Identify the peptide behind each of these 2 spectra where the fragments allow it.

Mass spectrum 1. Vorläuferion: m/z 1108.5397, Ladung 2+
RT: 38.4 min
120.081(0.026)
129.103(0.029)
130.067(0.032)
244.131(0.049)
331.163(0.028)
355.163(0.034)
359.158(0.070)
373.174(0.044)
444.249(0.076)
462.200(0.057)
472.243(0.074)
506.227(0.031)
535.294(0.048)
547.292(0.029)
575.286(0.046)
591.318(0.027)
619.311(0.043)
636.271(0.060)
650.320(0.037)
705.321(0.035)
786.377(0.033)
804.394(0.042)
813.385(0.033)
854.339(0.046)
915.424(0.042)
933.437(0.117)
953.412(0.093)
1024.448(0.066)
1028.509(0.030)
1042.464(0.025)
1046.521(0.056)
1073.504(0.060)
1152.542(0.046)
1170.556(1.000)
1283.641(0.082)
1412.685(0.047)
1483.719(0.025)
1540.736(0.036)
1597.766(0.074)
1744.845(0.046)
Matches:
* LDSGVFGGAEIPPYYDSMVAK - high
Precursor error: +6.4 ppm | Backbone bonds with an ion: 12 of 20 | Protein match: Pyruvate carboxylase subunit A (pycA, Q6M0D0) | Observed mass: 2215.065 Da
Peak identities: 120.081 [imm. F], 129.103 [y1-H2O], 244.131 [int(SGV)], 355.163 [b4-H2O], 359.158 [int(DSGV)], 373.174 [b4], 444.249 [a5], 472.243 [b5], 535.294 [y5], 591.318 [a6], 619.311 [b6], 636.271 [int(PPYYD)], 650.320 [y6], 786.377 [b9-H2O], 804.394 [b9], 813.385 [y7], 915.424 [b10-H2O], 933.437 [b10], 1028.509 [b11-H2O], 1046.521 [b11], 1073.504 [y9], 1152.542 [y10-H2O], 1170.556 [y10], 1283.641 [y11], 1412.685 [y12], 1483.719 [y13], 1540.736 [y14], 1597.766 [y15], 1744.845 [y16]

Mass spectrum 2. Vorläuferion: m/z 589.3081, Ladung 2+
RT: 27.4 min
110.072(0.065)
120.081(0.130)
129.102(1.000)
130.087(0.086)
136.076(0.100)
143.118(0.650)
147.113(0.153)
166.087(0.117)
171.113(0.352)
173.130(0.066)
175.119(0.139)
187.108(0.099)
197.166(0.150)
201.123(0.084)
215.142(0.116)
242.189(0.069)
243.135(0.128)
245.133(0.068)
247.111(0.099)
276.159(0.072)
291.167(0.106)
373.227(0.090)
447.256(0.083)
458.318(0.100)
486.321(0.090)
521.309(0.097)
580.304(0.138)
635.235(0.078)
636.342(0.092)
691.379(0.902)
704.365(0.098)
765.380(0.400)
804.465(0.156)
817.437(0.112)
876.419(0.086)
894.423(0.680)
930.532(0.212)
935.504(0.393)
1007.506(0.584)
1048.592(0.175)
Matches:
* AVIEEDNFLK - low
* AVIEEDNFIK - low
Leucine and isoleucine cannot be told apart here.
Observed mass: 1176.602 Da
Peak identities under the best match: 120.081 [imm. F], 129.102 [y1-H2O], 130.087 [y1-NH3], 143.118 [a2], 147.113 [y1], 171.113 [b2], 215.142 [int(IE-CO)], 242.189 [y2-H2O], 243.135 [int(IE)], 521.309 [y4], 580.304 [precursor-H2O++], 636.342 [y5], 765.380 [y6], 876.419 [y7-H2O], 894.423 [y7], 1007.506 [y8]

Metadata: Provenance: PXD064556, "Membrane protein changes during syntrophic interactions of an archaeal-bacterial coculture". The study covers Nitratidesulfovibrio vulgaris str. Hildenborough and Methanococcus maripaludis S2. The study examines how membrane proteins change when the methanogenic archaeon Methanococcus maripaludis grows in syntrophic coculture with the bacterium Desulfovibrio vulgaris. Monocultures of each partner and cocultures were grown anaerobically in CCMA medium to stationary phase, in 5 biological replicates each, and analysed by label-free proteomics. Digestion of the proteins employed trypsin. Spectra were recorded on Orbitrap Exploris 480 using HCD fragmentation.